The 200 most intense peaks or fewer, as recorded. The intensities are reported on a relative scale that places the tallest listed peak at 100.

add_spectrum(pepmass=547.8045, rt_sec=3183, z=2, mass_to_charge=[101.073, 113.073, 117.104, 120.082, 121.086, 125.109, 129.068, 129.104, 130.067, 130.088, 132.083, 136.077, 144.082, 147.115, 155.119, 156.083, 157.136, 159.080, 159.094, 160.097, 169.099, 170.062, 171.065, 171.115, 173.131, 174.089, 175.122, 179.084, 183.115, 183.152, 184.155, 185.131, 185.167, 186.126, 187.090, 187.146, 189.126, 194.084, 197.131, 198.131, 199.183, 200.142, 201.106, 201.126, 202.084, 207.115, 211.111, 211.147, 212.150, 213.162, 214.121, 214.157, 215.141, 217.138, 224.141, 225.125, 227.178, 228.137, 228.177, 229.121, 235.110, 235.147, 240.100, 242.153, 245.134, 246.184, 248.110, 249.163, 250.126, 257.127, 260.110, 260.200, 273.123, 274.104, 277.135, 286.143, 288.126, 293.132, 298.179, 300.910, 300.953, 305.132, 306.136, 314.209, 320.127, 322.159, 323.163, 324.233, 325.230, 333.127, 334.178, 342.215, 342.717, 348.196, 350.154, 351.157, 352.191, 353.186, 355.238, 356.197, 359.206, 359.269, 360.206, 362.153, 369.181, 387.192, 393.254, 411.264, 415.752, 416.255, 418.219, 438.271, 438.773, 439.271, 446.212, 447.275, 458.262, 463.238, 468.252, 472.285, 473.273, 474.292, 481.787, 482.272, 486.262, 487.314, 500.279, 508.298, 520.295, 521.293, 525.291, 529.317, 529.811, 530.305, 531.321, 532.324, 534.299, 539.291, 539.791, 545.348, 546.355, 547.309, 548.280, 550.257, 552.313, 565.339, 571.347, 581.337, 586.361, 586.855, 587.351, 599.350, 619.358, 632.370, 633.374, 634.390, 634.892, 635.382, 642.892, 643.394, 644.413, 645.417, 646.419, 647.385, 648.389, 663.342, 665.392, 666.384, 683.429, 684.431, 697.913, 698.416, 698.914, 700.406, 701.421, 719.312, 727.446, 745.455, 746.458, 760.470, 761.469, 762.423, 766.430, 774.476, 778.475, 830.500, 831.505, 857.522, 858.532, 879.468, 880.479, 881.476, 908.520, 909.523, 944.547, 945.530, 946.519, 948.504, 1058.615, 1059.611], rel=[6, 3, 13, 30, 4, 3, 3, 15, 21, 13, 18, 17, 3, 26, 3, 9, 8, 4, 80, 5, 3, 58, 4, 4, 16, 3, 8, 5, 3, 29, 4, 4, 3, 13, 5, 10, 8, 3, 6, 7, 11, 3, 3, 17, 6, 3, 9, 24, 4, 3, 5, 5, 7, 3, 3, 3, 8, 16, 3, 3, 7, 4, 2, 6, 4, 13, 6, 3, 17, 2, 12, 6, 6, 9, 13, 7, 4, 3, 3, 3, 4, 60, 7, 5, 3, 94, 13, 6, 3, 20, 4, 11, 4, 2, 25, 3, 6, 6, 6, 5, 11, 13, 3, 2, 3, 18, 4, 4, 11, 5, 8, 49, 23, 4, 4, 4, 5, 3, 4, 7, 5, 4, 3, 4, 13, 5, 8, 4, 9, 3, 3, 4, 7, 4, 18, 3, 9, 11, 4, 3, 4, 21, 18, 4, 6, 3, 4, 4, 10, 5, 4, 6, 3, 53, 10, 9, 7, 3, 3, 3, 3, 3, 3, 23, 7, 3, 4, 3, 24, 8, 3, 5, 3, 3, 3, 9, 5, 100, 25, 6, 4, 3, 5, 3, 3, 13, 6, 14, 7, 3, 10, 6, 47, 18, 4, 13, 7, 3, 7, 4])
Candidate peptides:
#1 WYLTGDLVK (0.99)
Mods: none | Elemental formula: C53H79N11O14 | Theoretical neutral mass: 1093.5808 Da | Cleavages seen: 7 of 8 | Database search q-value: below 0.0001 | Observed mass: 1093.594 Da
Peak assignments:
  129.10 y1-H2O
  130.09 y1-NH3
  136.08 Y immonium
  147.12 y1
  159.09 W immonium
  160.10 W immonium isotope
  246.18 y2
  286.14 internal GDL
  322.16 a2
  323.16 a2 isotope
  350.15 b2
  351.16 b2 isotope
  359.27 y3
  387.19 internal LTGD
  463.24 b3
  531.32 y5
  532.32 y5 isotope
  539.29 parent-NH3^2+
  539.79 parent-NH3^2+ isotope
  632.37 y6
  633.37 y6 isotope
  727.45 y7-H2O
  745.46 y7
  746.46 y7 isotope
  908.52 y8
  909.52 y8 isotope
  948.50 b8
Probable second peptide in the scan: VQQLLIDFPVKPSR [z=3] - y1 175.12, b2 228.14, b3 356.20, y3 359.21, y6 683.43, y7 830.50, y8 945.53, y9 1058.62

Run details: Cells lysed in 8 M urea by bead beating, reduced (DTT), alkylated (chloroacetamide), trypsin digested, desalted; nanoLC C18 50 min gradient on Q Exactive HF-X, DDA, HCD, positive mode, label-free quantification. Sample conditions: material: bacterial cells; medium: meat simulation medium; time: exponential growth phase. Digested with trypsin. Instrument: Q Exactive HF-X; fragmentation: HCD.